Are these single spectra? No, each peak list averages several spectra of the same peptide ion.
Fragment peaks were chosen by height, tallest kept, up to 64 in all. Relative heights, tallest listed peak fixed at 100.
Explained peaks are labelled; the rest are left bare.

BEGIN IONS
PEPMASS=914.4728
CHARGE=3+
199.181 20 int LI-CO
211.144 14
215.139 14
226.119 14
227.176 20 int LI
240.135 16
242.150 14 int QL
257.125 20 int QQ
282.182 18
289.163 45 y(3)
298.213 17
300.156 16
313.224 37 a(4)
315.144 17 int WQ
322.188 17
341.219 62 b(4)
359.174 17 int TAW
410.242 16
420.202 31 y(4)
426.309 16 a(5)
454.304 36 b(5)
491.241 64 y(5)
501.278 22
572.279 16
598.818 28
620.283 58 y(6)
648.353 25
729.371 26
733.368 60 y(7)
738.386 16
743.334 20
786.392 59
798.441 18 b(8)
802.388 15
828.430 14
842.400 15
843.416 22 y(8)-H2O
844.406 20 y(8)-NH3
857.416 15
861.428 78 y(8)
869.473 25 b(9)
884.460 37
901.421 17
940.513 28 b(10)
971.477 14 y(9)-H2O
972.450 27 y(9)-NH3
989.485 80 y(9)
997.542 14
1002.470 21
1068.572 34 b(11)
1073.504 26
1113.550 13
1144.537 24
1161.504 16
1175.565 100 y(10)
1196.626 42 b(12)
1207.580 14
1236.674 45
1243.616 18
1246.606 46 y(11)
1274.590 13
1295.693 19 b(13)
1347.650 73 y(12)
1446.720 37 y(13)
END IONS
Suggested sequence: IGGLISEQAAQQVVTAWQQLEAMGGR - 0.99
PTMs: none | Calculated monoisotopic mass: 2740.3966 Da | Bond coverage: 18 of 25 | Species: Escherichia coli | Stretches of unproven order: I1-L4, S6-Q8, G24-R26

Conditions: Source species: Escherichia coli. Ion dissociation was performed by HCD.